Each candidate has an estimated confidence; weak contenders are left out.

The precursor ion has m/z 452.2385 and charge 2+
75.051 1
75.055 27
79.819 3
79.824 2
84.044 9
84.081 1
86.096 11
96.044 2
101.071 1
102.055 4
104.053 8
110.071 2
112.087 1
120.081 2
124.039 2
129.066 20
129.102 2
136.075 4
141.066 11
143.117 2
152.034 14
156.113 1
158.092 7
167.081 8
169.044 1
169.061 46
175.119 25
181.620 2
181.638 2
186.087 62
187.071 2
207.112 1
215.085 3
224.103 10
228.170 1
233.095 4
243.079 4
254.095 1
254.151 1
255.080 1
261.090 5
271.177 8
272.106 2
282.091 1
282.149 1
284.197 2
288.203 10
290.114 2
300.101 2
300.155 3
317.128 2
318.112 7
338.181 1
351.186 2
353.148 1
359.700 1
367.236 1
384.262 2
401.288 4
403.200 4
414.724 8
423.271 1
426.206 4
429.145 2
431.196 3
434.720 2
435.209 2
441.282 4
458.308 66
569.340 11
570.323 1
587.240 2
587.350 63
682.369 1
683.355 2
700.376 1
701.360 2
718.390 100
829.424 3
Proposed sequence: GQMEGLLR, 0.99
Precursor mass error: -2.1 ppm; Backbone bonds with an ion: 6 of 7; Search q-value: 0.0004
Explained peaks: 84.04: imm E-H2O | 86.10: imm L/I | 101.07: imm Q | 102.06: imm E | 104.05: imm M | 112.09: imm R-NH3 | 158.09: a2 | 169.06: b2-NH3 | 175.12: y1 | 186.09: b2 | 187.07: internal-EG | 233.10: internal-ME-CO | 243.08: internal-ME-H2O | 261.09: internal-ME | 271.18: y2-NH3 | 284.20: internal-GLL | 288.20: y2 | 300.10: b3-NH3 | 300.16: internal-EGL | 317.13: b3 | 318.11: internal-MEG | 351.19: y6-NH3++ | 359.70: y6++ | 384.26: y3-NH3 | 401.29: y3 | 414.72: y7-H2O++ | 429.15: b4-NH3 | 431.20: internal-MEGL | 441.28: y4-NH3 | 458.31: y4 | 569.34: y5-H2O | 570.32: y5-NH3 | 587.35: y5 | 700.38: y6-H2O | 701.36: y6-NH3 | 718.39: y6 | 829.42: y7-NH3

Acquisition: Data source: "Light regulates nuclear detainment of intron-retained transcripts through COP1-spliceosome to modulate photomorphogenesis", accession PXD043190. The sample material stems from Arabidopsis thaliana. Conditions of this sample: genotype: DCS2 overexpression (YFP tag); treatment: immunoprecipitation bait DCS2 (YFP tag). Protease for the digest: trypsin. Instrument = Orbitrap Fusion; fragmentation = HCD.